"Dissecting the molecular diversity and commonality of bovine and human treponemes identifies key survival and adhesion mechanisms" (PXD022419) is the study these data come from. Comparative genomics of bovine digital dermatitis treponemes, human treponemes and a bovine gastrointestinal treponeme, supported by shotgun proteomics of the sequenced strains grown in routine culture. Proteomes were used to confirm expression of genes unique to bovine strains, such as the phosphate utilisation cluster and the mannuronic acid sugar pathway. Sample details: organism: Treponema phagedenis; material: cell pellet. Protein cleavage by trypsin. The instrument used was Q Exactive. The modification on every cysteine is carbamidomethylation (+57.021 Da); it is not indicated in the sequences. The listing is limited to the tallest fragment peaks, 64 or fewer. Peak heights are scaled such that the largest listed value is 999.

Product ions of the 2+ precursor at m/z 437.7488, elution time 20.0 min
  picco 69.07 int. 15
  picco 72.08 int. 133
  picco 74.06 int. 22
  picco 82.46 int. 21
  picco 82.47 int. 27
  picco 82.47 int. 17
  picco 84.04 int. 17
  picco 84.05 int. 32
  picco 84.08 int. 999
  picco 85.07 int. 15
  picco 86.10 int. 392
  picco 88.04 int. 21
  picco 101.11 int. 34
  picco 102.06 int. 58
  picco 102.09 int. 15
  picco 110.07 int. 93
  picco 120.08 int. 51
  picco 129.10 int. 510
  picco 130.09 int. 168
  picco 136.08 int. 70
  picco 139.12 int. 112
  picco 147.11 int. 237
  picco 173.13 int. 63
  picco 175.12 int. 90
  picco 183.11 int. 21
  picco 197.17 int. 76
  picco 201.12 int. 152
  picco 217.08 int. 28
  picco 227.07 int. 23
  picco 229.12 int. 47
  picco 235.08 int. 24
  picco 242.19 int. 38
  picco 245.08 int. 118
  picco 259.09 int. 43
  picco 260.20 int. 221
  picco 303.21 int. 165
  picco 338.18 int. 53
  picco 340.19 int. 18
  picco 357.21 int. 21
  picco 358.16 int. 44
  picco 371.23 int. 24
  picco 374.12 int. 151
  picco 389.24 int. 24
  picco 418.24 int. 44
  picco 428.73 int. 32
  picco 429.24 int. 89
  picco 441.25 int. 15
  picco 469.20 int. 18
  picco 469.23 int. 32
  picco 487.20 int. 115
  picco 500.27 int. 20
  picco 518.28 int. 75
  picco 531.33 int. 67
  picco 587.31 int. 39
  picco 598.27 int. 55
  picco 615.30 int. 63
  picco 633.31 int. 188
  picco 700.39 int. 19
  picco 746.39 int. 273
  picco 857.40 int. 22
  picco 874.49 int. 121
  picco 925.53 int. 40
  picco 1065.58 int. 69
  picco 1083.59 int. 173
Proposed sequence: KLDEEIK
Match probability: 0.65
Other candidates: KIDEELK 0.30
The sequence fits with Ile and with Leu.
Measured neutral mass: 873.483 Da
Labelled peaks (first sequence): 147.11 = y1+, 260.20 = y2+, 389.24 = y3+, 518.28 = y4+, 633.31 = y5+, 746.39 = y6+, 242.19 = b2+, 357.21 = b3+, 615.30 = b5+, 129.10 = y1-H2O+, 130.09 = y1-NH3+, 371.23 = y3-H2O+, 500.27 = y4-H2O+, 340.19 = b3-NH3+, 469.23 = b4-NH3+, 598.27 = b5-NH3+, 101.11 = a1+, 587.31 = a5+, 429.24 = parent-NH3++, 874.49 = parent+, 358.16 = LDE internal, 374.12 = DEE internal, 487.20 = LDEE internal, 84.05 = imm(E-H2O), 84.08 = imm(K-NH3), 86.10 = imm(L/I), 88.04 = imm(D), 102.06 = imm(E)